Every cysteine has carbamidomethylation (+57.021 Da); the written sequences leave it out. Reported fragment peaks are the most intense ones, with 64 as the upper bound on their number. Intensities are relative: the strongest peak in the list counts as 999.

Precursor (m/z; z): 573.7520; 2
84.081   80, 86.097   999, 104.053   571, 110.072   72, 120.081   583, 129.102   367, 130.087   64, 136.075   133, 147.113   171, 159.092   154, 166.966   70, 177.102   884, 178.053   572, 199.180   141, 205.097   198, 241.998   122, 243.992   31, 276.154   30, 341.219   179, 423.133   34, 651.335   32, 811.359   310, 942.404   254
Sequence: GFMCDFIEK
ID confidence: 99%
Alternative assignments: nothing close
Elemental formula: C51H75N11O15S2 | Calculated monoisotopic mass: 1145.4886 Da | Precursor error: +0.8 ppm | Explained intensity: 76% | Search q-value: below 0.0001 | Taxon: Pseudomonas putida
Marked peaks: 147.113 -> y1 +K; 276.154 -> y2 +E; 651.335 -> y5 +DFI; 811.359 -> y6 +C; 942.404 -> y7 +M; 205.097 -> b2 +GF; 129.102 -> y1-H2O; 130.087 -> y1-NH3; 177.102 -> a2; 423.133 -> internal CDF; 84.081 -> K-NH3 immonium; 86.097 -> L/I immonium; 104.053 -> M immonium; 120.081 -> F immonium

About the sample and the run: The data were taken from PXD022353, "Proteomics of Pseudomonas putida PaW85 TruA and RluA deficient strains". Sampled organism(s): Pseudomonas putida KT2440. Experimental condition: strain: PaW85 (KT2440 isogenic); material: whole cells; genotype: rluA deletion; medium: M9 glucose + casamino acids; time: mid-log phase. The protein sample was treated with trypsin for digestion. Acquisition was done on LTQ Orbitrap XL.